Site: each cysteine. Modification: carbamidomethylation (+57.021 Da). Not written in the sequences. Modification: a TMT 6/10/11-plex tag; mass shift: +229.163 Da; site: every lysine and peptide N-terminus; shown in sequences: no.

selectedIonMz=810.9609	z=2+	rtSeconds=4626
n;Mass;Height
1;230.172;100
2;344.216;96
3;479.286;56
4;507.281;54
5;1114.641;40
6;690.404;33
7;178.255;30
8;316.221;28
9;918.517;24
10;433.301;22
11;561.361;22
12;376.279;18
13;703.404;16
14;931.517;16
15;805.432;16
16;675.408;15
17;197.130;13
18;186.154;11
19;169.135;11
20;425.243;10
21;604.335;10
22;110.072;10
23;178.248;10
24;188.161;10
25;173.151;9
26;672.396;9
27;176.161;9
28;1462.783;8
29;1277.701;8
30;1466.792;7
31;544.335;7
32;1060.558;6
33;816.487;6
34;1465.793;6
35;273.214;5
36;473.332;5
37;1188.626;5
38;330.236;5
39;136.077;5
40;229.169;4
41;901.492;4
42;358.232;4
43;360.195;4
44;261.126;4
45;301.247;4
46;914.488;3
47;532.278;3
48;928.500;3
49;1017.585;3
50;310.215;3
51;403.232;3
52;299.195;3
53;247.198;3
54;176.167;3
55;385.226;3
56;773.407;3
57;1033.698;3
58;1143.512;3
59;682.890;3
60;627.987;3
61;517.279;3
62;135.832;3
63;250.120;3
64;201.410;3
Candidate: NYPVLDEQGK [confident]
Mods: only the fixed ones
Calculated monoisotopic mass: 1619.8925 Da
Share of listed intensity explained: 79%
Cleavages seen: 9 of 9
Observed mass: 1619.907 Da
Order taken from the database: none
Ions assigned: [(136.077, "imm Y"), (169.135, "int. PV-CO"), (197.130, "int. PV"), (230.172, "tag ion"), (261.126, "int. YP"), (310.215, "int. PVL"), (316.221, "a1+"), (344.216, "b1+"), (360.195, "int. YPV"), (376.279, "y1+"), (425.243, "int. PVLD"), (433.301, "y2+"), (479.286, "a2+"), (507.281, "b2+"), (544.335, "y3-NH3+"), (561.361, "y3+"), (604.335, "b3+"), (672.396, "y4-H2O+"), (675.408, "a4+"), (690.404, "y4+"), (703.404, "b4+"), (805.432, "y5+"), (816.487, "b5+"), (901.492, "y6-NH3+"), (914.488, "b6-NH3+"), (918.517, "y6+"), (931.517, "b6+"), (1017.585, "y7+"), (1060.558, "b7+"), (1114.641, "y8+"), (1188.626, "b8+"), (1277.701, "y9+")]

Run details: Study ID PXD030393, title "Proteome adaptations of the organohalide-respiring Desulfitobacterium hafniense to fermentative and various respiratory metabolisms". Taxon: Desulfitobacterium hafniense DCB-2. Recorded for this sample: strain: DCB-2; material: cells; extract: OFF-Gel peptide fraction; fraction: 02. The enzyme used for digestion was trypsin. MS instrument: Orbitrap Fusion Lumos | fragmentation: HCD.